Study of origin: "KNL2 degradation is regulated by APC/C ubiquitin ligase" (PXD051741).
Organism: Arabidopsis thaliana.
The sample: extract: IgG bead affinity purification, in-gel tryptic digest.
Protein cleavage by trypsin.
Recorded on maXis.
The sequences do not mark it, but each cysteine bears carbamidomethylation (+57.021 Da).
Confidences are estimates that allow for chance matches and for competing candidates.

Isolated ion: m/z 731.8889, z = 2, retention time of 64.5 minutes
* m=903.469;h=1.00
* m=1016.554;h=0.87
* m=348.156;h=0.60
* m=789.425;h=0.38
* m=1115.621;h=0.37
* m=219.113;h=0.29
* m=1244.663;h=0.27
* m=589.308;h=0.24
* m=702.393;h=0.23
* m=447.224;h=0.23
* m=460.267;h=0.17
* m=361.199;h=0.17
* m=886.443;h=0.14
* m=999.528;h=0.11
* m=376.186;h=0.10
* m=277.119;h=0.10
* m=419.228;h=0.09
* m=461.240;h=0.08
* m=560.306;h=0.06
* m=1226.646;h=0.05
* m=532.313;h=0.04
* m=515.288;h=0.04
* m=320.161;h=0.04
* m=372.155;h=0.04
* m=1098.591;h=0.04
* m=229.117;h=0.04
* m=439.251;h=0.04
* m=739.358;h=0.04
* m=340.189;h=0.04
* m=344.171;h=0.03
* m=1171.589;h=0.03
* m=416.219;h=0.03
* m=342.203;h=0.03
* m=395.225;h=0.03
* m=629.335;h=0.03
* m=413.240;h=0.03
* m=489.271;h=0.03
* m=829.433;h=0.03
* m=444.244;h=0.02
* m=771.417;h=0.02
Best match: AFEVLNSLEVWR (0.99)
Calculated monoisotopic mass: 1461.7616 Da; Share of listed intensity explained: 93%; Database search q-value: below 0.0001; Precursor neutral mass: 1461.763 Da; Order taken from the database: A1-F2, W11-R12
Ion assignments: 361.199: y2 | 460.267: y3 | 589.308: y4 | 702.393: y5 | 789.425: y6 | 903.469: y7 | 1016.554: y8 | 1115.621: y9 | 1244.663: y10 | 219.113: b2 | 348.156: b3 | 447.224: b4 | 560.306: b5 | 344.171: y2-NH3 | 771.417: y6-H2O | 886.443: y7-NH3 | 999.528: y8-NH3 | 1098.591: y9-NH3 | 1226.646: y10-H2O | 320.161: a3 | 419.228: a4 | 532.313: a5 | 229.117: int EV | 277.119: int FE | 342.203: int EVL | 376.186: int FEV | 489.271: int FEVL